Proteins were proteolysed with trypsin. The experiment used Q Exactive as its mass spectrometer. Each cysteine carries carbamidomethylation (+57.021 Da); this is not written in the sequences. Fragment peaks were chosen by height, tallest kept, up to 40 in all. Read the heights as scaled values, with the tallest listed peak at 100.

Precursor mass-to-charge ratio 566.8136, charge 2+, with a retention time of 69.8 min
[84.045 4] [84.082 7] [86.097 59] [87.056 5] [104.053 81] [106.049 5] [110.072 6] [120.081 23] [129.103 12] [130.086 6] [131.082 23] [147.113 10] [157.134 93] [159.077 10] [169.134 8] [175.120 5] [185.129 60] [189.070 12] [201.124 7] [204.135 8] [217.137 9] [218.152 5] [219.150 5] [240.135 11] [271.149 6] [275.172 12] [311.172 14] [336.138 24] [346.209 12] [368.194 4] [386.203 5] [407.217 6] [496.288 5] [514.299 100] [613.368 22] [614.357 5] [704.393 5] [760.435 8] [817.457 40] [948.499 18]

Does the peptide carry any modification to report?
No modification to report.

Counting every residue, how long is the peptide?
12 residues.

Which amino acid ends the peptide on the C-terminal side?
K, that is, lysine.

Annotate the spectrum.
ion	m/z
y(1)	147.113
y(2)	204.135
y(3)	275.172
y(4)	346.209
y(6)	514.299
y(7)	613.368
y(8)	760.435
y(9)	817.457
y(10)	948.499
b(2)	185.129
y(1)-H2O	129.103
y(1)-NH3	130.086
a(2)	157.134
internal MG	189.070
internal PAA	240.135
internal PAAA	311.172
internal MGF	336.138
internal PAAAG	368.194
immonium K-NH3	84.082
immonium L/I	86.097
immonium M	104.053
immonium F	120.081

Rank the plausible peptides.
ALMGFVPAAAGK
Chance of being right: 0.99

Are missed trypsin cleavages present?
None.